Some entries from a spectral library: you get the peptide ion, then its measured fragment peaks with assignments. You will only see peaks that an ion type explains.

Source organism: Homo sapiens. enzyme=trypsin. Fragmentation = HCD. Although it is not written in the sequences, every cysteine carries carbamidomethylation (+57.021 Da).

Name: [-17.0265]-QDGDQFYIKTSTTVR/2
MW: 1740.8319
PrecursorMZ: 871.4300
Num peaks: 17
136.076 9 imm Y
175.120 14 y1
301.115 8 int GDQ
375.235 9 y3
399.115 18 b4
416.142 16 int DGDQ
448.182 10 int GDQF
527.177 53 b5
563.319 15 y5
664.367 82 y6
672.372 36 y11(2+)
674.242 99 b6
792.458 100 y7
837.308 17 b7
862.916 10 p-17(2+)
905.544 67 y8
1068.602 39 y9
Conf.: 90%

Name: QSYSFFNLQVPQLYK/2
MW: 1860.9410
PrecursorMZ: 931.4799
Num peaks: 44
101.071 15 a1
120.081 26 imm F
129.102 24 y1-18
130.086 8 y1-17
136.075 40 imm Y
147.112 15 y1
188.102 7 a2
198.087 12 b2-18
199.071 5 b2-17
216.097 14 b2
223.106 7 int SY-28
226.117 19 int PQ
228.133 4 int NL
233.091 6 int SY-18
235.107 4 int SF
251.102 6 int SY
262.117 4 int FN
310.175 15 y2
339.201 23 int PQL
356.191 4 int NLQ
361.149 10 b3-18
362.132 6 b3-17
379.159 9 b3
423.258 13 y3
448.181 7 b4-18
449.166 9 b4-17
502.265 9 int PQLY
595.248 4 b5-18
596.233 4 b5-17
648.369 100 y5
747.438 19 y6
858.476 8 y7-17
875.501 10 y7
922.465 4 p-18(2+)
970.427 7 b8-17
988.585 10 y8
1097.503 5 b9-18
1098.488 4 b9-17
1102.621 13 y9
1196.576 6 b10-18
1249.692 12 y10
1396.742 4 y11
1397.737 4 y11 iso1
1483.785 5 y12
Conf.: 99%

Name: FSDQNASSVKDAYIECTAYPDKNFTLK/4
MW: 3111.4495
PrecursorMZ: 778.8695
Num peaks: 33
101.071 5 imm Q
102.055 4 imm E
120.081 100 imm F
129.102 20 y1-18
130.086 4 y1-17
133.043 4 imm C(cam)
136.075 23 imm Y
147.112 8 y1
207.112 26 a2
235.107 13 b2
243.134 3 int IE
244.093 5 int DQ
260.196 4 y2
332.123 2 b3-18
350.133 3 b3
481.768 9 y8(2+)
563.302 5 y9(2+)
729.356 4 y12(2+)
750.454 4 y6
793.879 4 y13(2+)
817.406 4 y21(3+)
850.418 3 y14(2+)
865.473 3 y7
879.094 3 y23(3+)
960.130 5 y25(3+)
962.529 31 y8
989.135 6 y26(3+)
1024.981 4 y17(2+)
1089.027 4 y18(2+)
1125.592 9 y9
1196.634 5 y10
1225.595 3 y21(2+)
1297.667 3 y11
Conf.: 99%

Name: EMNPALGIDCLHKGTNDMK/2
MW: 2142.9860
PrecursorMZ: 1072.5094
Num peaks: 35
129.102 48 y1-18
147.112 17 y1
169.097 35 int PA
212.103 41 int NP
233.095 43 a2
246.091 13 int MN
261.090 23 b2
266.161 25 int HK
278.153 32 y2
282.181 38 int PAL
283.140 27 int NPA
339.202 17 int PALG
357.122 82 b3-18
375.132 37 b3
396.225 13 int NPAL
454.174 44 b4-18
472.186 14 b4
507.221 18 y4
525.213 30 b5-18
526.198 13 b5-17
543.223 30 b5
567.312 13 int PALGID
665.290 70 y6
744.849 17 y13(2+)
793.387 61 y7
876.929 13 y16-17(2+)
885.436 48 y16(2+)
930.438 30 y8
1043.538 13 y9
1203.570 22 y10
1318.593 47 y11
1470.685 18 y13-18
1488.691 100 y13
1601.775 32 y14
1769.874 22 y16
Conf.: 90%